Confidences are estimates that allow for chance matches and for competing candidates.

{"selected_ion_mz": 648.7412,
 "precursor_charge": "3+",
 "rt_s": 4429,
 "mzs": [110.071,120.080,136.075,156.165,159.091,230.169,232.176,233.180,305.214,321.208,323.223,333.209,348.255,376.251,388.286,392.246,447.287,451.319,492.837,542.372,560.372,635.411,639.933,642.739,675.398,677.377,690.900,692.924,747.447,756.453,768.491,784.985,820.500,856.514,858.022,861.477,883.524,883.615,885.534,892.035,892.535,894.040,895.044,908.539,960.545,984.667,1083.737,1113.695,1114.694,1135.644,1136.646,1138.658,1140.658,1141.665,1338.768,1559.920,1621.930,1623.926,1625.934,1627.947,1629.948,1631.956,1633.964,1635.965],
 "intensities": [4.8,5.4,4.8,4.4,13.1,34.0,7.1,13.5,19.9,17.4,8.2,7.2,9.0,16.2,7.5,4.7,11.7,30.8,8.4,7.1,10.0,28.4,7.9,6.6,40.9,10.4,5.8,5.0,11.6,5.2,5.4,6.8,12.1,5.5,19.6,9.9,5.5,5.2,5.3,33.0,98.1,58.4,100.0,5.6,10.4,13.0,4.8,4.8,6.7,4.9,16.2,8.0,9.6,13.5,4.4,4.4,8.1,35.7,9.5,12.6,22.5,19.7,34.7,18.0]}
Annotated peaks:
  451.319 y1+ +K(tmtpro)
  883.615 y2+ +K(tmtpro)
  984.667 y3+ +T
  492.837 y3++
  1083.737 y4+ +V
  542.372 y4++
  635.411 y5++ +W
  692.924 y6++ +D
  784.985 y8++ +AL
  376.251 b1+ +(tmtpro)-A
  447.287 b2+ +A
  560.372 b3+ +L
  675.398 b4+ +D
  861.477 b5+ +W
  960.545 b6+ +V
  747.447 b8++ +TK(tmtpro)
  348.255 a1+
  642.739 p-H2O+++
  159.091 immonium W
  305.214 cleaved tag
What it could be:
1) (tmtpro)-AALDWVTK(tmtpro)K(tmtpro) [0.99]
Modifications: a TMTpro tag on the N-terminus, a TMTpro tag on K8 and a TMTpro tag on K9; Calculated mass: 1943.2026 Da; Explained intensity: 27%; Cleavages seen: 8 of 8; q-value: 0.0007; Source protein: WD repeat-containing protein 46 (WDR46, O15213); Position in protein: 220-228; Protein's organism: Homo sapiens; Peptide ends: one end was not made by the enzyme

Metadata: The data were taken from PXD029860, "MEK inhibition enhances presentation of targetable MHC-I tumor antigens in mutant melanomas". Species: Homo sapiens. Enzyme used for proteolysis: trypsin. The instrument in this experiment was Orbitrap Exploris 480; ions were fragmented by HCD.